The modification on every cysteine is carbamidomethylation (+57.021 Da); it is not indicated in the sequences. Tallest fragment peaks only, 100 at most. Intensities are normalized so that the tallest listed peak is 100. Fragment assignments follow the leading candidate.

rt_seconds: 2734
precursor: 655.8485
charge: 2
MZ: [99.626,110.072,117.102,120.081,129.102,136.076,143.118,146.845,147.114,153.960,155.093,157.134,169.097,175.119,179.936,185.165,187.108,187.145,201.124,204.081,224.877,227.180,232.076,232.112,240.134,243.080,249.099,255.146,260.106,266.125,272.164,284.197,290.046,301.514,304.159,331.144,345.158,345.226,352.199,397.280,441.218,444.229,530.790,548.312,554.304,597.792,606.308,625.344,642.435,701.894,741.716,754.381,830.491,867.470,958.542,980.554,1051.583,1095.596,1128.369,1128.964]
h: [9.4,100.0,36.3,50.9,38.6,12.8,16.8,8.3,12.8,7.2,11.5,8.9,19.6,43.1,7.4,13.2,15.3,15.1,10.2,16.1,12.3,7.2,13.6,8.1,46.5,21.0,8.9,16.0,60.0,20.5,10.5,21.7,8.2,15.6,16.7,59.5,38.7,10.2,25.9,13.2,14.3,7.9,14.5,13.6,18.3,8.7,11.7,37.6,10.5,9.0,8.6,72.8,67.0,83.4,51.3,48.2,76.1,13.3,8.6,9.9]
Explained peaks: imm. H (110.07); y7 (867.47); y9 (1051.58); y6 (754.38); b2 (260.11); b3 (331.14); y8 (980.55); y1 (175.12); internal CAL (345.16); y5 (625.34); y4 (554.30); y2 (304.16); internal CA-CO (204.08); y3 (441.22); internal CA (232.08); y10²⁺ (606.31); y10-NH3²⁺ (597.79); a2 (232.11); b4 (444.23)
Proposed peptide: VCALLEALHER
Assignment confidence: very high, 99%
Mods: only the fixed ones
Chemical formula: C56H95N17O17S
Precursor error: +0.9 ppm
Cleavages seen: 10 of 10
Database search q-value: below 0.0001
Observed mass: 1309.682 Da

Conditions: Species: Streptomyces peucetius subsp. caesius. Protease used: trypsin. How were the spectra acquired? On Q Exactive HF, using HCD.